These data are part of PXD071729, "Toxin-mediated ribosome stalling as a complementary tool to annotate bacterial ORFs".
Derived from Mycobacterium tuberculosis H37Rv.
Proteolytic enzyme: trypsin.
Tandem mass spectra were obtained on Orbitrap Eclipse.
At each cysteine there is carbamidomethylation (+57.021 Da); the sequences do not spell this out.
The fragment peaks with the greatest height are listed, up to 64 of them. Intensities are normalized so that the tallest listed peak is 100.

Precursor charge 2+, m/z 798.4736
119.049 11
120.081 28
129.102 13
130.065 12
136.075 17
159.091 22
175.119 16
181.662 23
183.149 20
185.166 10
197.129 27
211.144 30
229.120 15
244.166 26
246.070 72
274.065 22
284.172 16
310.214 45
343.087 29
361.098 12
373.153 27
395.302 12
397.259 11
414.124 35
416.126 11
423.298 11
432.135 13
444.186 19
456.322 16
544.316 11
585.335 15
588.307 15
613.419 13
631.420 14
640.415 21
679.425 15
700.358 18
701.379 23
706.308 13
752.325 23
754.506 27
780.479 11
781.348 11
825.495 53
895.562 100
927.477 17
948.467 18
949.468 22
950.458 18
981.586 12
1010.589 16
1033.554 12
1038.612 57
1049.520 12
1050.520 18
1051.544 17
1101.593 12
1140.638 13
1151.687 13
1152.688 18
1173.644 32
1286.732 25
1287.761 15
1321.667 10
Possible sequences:
#1 LPVLYDPGLATPVLK (good)
Modifications: none | Molecular formula: C77H126N16O20 | Calculated mass: 1594.9334 Da | Taxon: Mycobacterium tuberculosis
Fragment annotation: {"y1-H2O+": 129.102, "imm. Y": 136.075, "a2+": 183.149, "b2+": 211.144, "b3+": 310.214, "a4+": 395.302, "b4+": 423.298, "y4+": 456.322, "PVLYD internal": 588.307, "b6+": 701.379, "y9+": 895.562, "y10+": 1010.589, "b11+": 1140.638, "y11+": 1173.644, "y12+": 1286.732}
Likely interfering peptide: WADALGGVPLAFIHK (2+, m/z 797.94): y2+ 284.172, b3+ 373.153, y3+ 397.259, b4+ 444.186, y7+ 825.495, y9+ 981.586, y10+ 1038.612